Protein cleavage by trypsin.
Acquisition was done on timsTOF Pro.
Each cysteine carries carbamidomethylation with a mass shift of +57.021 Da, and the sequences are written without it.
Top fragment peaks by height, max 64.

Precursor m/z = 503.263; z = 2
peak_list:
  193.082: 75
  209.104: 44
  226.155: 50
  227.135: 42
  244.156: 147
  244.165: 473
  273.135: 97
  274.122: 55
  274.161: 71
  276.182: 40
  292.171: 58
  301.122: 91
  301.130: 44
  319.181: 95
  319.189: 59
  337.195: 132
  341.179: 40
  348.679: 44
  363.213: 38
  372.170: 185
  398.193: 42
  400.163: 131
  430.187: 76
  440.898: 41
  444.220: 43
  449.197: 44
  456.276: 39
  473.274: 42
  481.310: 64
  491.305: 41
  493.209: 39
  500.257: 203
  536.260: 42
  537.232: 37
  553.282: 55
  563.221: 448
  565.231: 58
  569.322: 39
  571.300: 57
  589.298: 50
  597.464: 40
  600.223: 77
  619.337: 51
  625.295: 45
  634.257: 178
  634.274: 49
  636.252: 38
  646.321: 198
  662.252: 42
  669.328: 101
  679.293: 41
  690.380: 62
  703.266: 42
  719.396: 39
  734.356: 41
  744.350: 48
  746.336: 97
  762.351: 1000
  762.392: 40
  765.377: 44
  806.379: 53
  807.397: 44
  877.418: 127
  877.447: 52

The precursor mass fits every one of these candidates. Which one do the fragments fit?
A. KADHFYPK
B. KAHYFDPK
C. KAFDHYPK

Choice B (KAHYFDPK). Number of matched b and y ions: 4 for A, 7 for B and 4 for C.

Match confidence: very strong, 99%
Peak labels: 226.155 -> y2-H2O | 227.135 -> y2-NH3 | 244.165 -> y2 | 319.189 -> b3-H2O | 337.195 -> b3 | 341.179 -> y3-H2O | 500.257 -> b4 | 563.221 -> internal HYFD | 669.328 -> y5 | 734.356 -> a6 | 744.350 -> b6-H2O | 762.351 -> b6 | 806.379 -> y6 | 877.418 -> y7